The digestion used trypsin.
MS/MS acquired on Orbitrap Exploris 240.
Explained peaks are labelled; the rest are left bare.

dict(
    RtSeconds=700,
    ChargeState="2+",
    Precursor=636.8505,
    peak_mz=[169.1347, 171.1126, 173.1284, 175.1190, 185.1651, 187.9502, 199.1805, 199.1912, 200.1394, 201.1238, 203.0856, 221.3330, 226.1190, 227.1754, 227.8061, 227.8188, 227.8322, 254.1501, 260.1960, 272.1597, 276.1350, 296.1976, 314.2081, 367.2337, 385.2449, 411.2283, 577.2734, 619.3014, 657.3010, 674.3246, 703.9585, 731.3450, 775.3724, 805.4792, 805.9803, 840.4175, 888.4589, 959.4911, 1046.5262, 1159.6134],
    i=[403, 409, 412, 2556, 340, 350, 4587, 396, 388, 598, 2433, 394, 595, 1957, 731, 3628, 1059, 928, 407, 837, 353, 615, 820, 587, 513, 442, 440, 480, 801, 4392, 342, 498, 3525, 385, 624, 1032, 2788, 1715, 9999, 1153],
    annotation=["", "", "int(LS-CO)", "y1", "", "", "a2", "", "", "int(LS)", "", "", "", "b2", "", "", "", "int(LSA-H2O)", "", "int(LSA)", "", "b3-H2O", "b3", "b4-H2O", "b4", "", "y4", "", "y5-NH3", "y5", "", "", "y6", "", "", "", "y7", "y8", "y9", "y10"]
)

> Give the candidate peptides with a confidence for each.
ILSAITPWTDR
Confidence: 0.99
Could also be: none

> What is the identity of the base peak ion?
The peak at m/z 1046.5262 is assigned to y9, which represents the last 9 residues (SAITPWTDR), charge 1+.

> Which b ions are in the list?
b2, b3 and b4.

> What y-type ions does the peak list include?
y1, y4, y5, y6, y7, y8, y9 and y10.

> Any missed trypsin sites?
No site was missed.